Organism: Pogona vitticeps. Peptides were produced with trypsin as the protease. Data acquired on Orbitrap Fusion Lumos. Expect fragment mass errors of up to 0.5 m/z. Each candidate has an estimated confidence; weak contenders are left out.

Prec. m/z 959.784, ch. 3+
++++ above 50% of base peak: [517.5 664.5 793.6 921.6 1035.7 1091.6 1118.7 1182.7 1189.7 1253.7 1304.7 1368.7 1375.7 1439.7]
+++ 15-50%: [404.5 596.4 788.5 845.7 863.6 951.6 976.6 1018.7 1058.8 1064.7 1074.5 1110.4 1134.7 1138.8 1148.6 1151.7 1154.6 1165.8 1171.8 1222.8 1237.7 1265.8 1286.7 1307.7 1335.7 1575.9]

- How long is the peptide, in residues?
  It has 26 residues.

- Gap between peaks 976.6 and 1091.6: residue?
  A residue mass of 115.0, that of aspartate (D), matches the observed gap of 115.0.

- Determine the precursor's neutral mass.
  2876.330 Da. Working: subtract the proton mass 1.00728 from the m/z, then multiply by 3.

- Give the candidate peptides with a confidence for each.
  SAYQGAGDLLDFSLADAM[Oxidation]NQEFLQTR
Reliability: 0.99

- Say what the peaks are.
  {"y3": 404.5, "y4": 517.5, "y5": 664.5, "y6": 793.6, "b9": 863.6, "y7": 921.6, "y16^2": 951.6, "b10": 976.6, "y8": 1035.7, "y18^2": 1064.7, "b11": 1091.6, "y9": 1182.7, "b23^2": 1237.7, "y10": 1253.7, "y11": 1368.7, "y12": 1439.7}

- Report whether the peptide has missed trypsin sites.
  No site was missed.

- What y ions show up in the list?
  y3, y4, y5, y6, y7, y8, y9, y10, y11, y12, y16 and y18.

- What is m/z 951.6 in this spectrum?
  m/z 951.6 is labelled y16^2, which refers to the last 16 residues (DFSLADAMNQEFLQTR), charge 2+.

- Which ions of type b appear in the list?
  b9, b10, b11 and b23.